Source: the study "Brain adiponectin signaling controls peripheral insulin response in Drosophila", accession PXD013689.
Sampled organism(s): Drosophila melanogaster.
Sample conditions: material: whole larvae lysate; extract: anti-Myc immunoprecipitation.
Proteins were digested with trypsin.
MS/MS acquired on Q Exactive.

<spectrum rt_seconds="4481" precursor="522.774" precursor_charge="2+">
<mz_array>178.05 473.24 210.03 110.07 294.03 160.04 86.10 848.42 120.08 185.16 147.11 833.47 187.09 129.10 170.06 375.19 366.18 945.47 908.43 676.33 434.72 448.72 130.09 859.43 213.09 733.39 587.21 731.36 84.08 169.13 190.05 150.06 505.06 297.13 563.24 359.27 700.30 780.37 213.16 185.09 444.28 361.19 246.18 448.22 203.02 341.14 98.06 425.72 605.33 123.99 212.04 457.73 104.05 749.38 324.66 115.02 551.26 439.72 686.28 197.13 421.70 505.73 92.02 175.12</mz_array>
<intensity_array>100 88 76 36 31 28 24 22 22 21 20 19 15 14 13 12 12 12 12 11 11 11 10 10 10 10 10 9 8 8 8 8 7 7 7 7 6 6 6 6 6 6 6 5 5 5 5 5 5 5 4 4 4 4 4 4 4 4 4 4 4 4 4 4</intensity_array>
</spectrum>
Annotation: 147.11: y1 +K, 246.18: y2 +V, 359.27: y3 +I, 605.33: y5 +MD, 733.39: y6 +Q, 848.42: y7 +D, 945.47: y8 +P, 473.24: y8++, 197.13: b2 +VP, 686.28: b6, 129.10: y1-H2O, 130.09: y1-NH3, 169.13: a2, 341.14: internal PDQ, 587.21: internal PDQMD, 700.30: internal PDQMDI, 84.08: K-NH3 immonium, 86.10: L/I immonium, 104.05: M immonium
Likeliest peptide: VPDQMDIVK (0.99)
Elemental formula: C45H77N11O15S
Calculated monoisotopic mass: 1043.5321 Da
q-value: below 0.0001
Precursor neutral mass: 1043.533 Da